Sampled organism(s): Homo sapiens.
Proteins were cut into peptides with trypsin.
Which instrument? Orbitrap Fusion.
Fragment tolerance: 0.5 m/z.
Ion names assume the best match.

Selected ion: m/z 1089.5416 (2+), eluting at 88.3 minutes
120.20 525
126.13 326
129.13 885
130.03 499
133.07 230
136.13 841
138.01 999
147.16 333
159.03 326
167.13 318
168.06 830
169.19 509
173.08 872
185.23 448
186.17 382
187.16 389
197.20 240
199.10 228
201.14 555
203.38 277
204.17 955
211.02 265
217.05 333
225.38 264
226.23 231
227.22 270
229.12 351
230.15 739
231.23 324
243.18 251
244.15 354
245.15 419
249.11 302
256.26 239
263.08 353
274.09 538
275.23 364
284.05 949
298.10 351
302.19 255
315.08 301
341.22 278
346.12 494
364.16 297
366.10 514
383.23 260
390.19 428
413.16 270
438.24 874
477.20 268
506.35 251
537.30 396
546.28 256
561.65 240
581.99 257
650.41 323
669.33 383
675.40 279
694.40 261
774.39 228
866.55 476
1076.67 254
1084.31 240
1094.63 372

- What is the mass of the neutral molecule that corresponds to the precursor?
  The calculation (m/z − 1.00728) × 2 returns 2177.069 Da.

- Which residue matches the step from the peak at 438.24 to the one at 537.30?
  Peak-to-peak difference 99.06; matches valine (V), residue mass 99.07.

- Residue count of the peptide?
  Residues: 19.

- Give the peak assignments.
  147.16 y1 | 275.23 y3 | 438.24 y4 | 537.30 y5 | 650.41 y6 | 866.55 y8 | 1094.63 y10 | 201.14 b2 | 302.19 b3 | 129.13 y1-H2O | 546.28 b5-NH3 | 675.40 b6-NH3 | 173.08 a2 | 274.09 a3 | 120.20 immonium F | 136.13 immonium Y

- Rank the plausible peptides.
  SLTFNETYQDISELVYGAK
Confidence: good, 90%

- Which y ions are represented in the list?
  y1, y3, y4, y5, y6, y8 and y10.